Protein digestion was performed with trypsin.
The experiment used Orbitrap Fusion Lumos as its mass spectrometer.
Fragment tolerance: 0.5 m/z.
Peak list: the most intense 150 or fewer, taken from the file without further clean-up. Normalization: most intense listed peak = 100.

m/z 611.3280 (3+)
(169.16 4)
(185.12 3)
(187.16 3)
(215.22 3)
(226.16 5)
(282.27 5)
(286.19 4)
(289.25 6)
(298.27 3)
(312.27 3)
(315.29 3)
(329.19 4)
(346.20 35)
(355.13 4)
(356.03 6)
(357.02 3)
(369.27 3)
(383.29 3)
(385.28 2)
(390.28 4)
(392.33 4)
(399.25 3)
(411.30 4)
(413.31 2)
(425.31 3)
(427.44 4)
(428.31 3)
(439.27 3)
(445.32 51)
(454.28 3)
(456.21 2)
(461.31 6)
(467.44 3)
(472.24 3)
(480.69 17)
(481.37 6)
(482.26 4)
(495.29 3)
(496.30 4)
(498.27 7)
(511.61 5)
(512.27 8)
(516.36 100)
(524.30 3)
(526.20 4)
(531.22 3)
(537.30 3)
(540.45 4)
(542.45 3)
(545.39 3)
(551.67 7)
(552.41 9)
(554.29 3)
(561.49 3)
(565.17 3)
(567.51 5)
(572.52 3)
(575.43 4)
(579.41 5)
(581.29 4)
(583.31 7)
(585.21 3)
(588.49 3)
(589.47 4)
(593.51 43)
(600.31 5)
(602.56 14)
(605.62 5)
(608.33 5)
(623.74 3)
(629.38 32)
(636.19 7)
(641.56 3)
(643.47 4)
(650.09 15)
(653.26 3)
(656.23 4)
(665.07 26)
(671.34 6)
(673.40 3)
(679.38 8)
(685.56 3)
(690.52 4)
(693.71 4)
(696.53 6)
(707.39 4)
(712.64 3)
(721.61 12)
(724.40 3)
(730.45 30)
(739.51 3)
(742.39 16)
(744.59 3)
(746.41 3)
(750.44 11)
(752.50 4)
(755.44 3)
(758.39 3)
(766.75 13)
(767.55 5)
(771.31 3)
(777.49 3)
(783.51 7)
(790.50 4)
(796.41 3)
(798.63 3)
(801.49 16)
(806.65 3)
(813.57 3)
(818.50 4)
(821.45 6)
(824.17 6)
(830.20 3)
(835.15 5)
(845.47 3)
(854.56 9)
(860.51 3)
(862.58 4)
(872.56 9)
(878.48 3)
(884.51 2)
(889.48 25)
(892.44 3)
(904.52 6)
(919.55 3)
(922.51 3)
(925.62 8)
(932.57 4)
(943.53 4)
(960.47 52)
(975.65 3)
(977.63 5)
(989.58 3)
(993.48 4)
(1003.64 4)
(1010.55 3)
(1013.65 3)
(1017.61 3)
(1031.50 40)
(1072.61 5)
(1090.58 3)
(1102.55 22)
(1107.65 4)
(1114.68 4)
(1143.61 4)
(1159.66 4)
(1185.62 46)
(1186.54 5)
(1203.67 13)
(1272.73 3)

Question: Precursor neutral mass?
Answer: Applying (m/z − 1.00728) × 3 yields 1830.962 Da.

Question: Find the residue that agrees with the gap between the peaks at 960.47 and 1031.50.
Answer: Peak-to-peak difference 71.03; matches alanine (A), residue mass 71.04.

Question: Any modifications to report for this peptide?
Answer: Modifications to report: none.

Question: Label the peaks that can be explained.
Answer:
* 169.16 = b2
* 282.27 = b3
* 289.25 = y3
* 346.20 = y4
* 445.32 = y5
* 480.69 = b9(2+)
* 516.36 = y6
* 593.51 = b12-18(2+)
* 602.56 = b12(2+)
* 629.38 = y7
* 650.09 = b13-18(2+)
* 671.34 = b6
* 730.45 = y8
* 742.39 = b7
* 801.49 = y9
* 854.56 = y10-18
* 872.56 = y10
* 889.48 = b8
* 943.53 = y11
* 960.47 = b9
* 1031.50 = b10
* 1090.58 = y12
* 1102.55 = b11
* 1185.62 = b12-18
* 1186.54 = b12-18 iso1
* 1203.67 = b12

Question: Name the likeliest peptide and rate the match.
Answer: APLPYEAFAAATLAVGGGR [very high]

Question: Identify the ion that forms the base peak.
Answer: The ion observed at m/z 516.36 is y6. It represents the last 6 residues (AVGGGR), charge 1+.

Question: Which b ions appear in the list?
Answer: b2, b3, b6, b7, b8, b9, b10, b11 and b12.

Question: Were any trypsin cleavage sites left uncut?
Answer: Missed sites: 0.

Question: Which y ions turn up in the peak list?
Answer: y3, y4, y5, y6, y7, y8, y9, y10, y11 and y12.